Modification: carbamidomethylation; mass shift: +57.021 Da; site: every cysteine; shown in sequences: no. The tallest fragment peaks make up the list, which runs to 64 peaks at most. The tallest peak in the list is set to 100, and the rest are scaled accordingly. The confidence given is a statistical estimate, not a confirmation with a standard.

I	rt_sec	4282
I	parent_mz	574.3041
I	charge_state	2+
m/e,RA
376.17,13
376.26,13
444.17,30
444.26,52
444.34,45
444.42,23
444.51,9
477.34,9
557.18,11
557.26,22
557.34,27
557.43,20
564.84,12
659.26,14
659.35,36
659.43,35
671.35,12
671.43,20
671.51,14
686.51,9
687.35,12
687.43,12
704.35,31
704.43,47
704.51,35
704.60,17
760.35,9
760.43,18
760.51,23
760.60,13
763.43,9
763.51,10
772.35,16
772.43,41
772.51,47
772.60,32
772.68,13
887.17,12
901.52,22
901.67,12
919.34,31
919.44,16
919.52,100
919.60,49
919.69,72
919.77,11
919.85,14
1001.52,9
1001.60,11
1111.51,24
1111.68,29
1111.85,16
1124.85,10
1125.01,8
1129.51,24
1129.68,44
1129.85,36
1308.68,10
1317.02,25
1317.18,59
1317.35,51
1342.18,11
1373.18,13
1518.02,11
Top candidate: DLFTNLPEAK 99%
Theoretical neutral mass: 1146.5921 Da | Explained intensity: 24% | Bond coverage: 6 of 9 | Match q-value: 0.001 | Protein: UvrABC system protein A (uvrA, A0AAE2EHZ1) | Observed mass: 1146.594 Da
Annotation: y4+ (444.26), y5+ (557.34), y6+ (671.43), y7+ (772.51), y8+ (919.52), b3+ (376.26), b4+ (477.34), b6+ (704.43), b9+ (1001.60), y8-H2O+ (901.52), b6-H2O+ (686.51), b6-NH3+ (687.43)

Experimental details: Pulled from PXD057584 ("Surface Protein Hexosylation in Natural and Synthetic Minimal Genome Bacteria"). Species in the dataset: Mycoplasmoides genitalium G37 and Mycoplasma mycoides subsp. capri str. GM12. The sample: strain: JCVI-Syn3A; material: membrane-enriched cell fraction; genotype: synthetic minimal genome; medium: SP4 medium with 3 mg/mL maltose; time: stationary phase; extract: trypsin/Lys-C digest, C18 cleanup. The proteins were cleaved with trypsin. Measured on LTQ Orbitrap Velos Pro. Fragment masses are of low resolution, good to about 0.5 m/z.